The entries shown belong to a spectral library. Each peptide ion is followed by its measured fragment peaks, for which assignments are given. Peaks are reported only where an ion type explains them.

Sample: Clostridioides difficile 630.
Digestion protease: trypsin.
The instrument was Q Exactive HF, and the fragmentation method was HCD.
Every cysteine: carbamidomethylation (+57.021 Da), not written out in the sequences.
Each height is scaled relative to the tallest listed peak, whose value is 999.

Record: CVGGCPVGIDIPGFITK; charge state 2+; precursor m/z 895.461
* m=120.081 i=77 imm F
* m=129.103 i=108 y1-H2O
* m=133.043 i=187 a1
* m=147.114 i=69 y1
* m=232.112 i=591 a2
* m=248.161 i=142 y2
* m=260.106 i=347 b2
* m=275.081 i=88 int. GGC
* m=302.151 i=103 int. PGF
* m=317.127 i=138 b3
* m=361.246 i=60 y3
* m=374.150 i=164 b4
* m=414.181 i=239 int. GCPV
* m=415.236 i=89 int. IPGF
* m=482.263 i=151 int. PVGID
* m=595.345 i=72 int. PVGIDI
* m=662.388 i=999 y6
* m=775.475 i=221 y7
* m=890.501 i=206 y8
* m=1060.606 i=348 y10
* m=1256.730 i=445 y12
* m=1530.803 i=60 y15
Estimated confidence: fairly high, 90%